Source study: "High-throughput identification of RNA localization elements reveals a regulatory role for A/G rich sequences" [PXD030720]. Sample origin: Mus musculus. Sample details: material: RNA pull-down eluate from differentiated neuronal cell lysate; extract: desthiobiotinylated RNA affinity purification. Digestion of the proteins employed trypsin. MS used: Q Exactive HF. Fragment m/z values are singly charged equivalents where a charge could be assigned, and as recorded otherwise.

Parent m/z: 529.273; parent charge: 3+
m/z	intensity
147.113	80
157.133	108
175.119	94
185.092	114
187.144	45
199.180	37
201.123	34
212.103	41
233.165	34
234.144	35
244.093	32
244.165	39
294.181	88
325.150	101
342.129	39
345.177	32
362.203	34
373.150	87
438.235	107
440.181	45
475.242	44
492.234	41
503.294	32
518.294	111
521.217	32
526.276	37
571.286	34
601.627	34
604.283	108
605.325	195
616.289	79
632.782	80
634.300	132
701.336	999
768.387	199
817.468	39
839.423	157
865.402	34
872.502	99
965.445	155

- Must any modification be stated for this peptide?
  No, nothing to report.

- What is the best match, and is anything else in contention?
  1) QFGGMLLAYSGVQSK [99%]

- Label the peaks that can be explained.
  y1+ 147.113
y2+ 234.144
y3-NH3+ 345.177
y3+ 362.203
b4-NH3+ 373.150
y5+ 518.294
b5+ 521.217
y6+ 605.325
b6-H2O+ 616.289
b6+ 634.300
y7+ 768.387
y8+ 839.423

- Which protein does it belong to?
  Calcium uptake protein 1, mitochondrial (Micu1, Q8VCX5), residues 328 to 342.

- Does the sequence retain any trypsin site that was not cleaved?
  No site was missed.

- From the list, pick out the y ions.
  y1, y2, y3, y5, y6, y7 and y8.